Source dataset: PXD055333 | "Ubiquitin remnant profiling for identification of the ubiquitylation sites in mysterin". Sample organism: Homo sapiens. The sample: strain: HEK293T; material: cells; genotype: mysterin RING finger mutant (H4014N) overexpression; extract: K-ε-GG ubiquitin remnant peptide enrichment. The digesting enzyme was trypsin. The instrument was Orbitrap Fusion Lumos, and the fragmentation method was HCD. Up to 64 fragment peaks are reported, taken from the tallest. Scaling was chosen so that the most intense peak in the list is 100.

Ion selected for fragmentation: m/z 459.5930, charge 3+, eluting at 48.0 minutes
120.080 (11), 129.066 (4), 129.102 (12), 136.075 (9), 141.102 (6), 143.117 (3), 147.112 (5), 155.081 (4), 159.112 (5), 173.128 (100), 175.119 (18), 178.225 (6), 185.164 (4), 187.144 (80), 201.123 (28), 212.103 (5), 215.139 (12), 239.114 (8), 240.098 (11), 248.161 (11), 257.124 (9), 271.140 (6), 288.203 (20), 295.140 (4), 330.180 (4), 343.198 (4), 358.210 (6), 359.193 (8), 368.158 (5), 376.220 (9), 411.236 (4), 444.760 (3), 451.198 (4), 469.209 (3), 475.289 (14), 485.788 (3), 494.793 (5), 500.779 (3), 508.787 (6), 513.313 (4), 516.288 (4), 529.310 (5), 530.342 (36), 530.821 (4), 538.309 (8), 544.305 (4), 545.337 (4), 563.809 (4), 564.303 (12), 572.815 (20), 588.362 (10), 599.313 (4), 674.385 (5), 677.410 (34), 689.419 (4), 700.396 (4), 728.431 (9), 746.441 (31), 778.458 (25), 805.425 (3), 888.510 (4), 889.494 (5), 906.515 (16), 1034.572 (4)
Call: TLQQQTFK(gg)IR - 99%
Mods: a diglycine remnant of ubiquitin on K8 | Monoisotopic mass: 1375.7572 Da | Error: -0.0 ppm | Explained intensity: 44% | Source protein: UV excision repair protein RAD23 homolog A (RAD23A, P54725) | Taxon: Homo sapiens | Measured neutral mass: 1375.757 Da | Residues the ladder does not order: T1-L2
Peaks accounted for: 187.144 = a(2); 530.342 = y(3); 677.410 = y(4); 778.458 = y(5); 572.815 = y(8)-H2O++; 288.203 = y(2); 175.119 = y(1); 906.515 = y(6); 215.139 = b(2); 120.080 = immonium F; 257.124 = internal QQ; 508.787 = y(7)-H2O++; 889.494 = y(6)-NH3; 1034.572 = y(7); 343.198 = b(3); 599.313 = b(5); 888.510 = y(6)-H2O; 513.313 = y(3)-NH3; 444.760 = y(6)-H2O++